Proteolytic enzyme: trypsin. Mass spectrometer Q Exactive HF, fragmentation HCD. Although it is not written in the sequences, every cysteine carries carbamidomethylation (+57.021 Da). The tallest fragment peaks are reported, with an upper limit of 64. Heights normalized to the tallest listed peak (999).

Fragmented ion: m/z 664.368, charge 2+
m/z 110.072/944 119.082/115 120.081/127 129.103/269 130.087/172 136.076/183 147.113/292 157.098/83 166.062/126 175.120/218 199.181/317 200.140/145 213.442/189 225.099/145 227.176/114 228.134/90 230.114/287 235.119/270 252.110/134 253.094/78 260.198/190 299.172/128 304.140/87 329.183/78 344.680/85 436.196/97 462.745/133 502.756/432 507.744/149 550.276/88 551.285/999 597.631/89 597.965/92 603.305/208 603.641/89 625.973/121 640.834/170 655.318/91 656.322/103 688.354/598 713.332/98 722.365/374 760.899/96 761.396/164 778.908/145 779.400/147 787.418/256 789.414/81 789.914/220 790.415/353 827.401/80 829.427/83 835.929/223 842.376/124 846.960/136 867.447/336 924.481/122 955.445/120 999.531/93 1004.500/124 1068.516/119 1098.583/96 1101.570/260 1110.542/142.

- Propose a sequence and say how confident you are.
  #1 LLPHDSLYEIK (confidence 0.98)

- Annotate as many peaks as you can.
  110.07 Imm-H
129.10 y1-H2O
130.09 y1-NH3
136.08 Imm-Y
147.11 y1
199.18 a2
227.18 b2
260.20 y2
502.76 y8 2+
551.29 y9 2+
867.45 y7
1004.50 y8
1101.57 y9

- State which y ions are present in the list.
  y1, y2, y7, y8 and y9.

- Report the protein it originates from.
  6-pyruvoyl tetrahydrobiopterin synthase (pts, A5PKS5), residues 115 to 125.

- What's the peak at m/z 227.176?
  Ion: b2. m/z: 227.176. Corresponds to the first 2 residues (LL), charge 1+.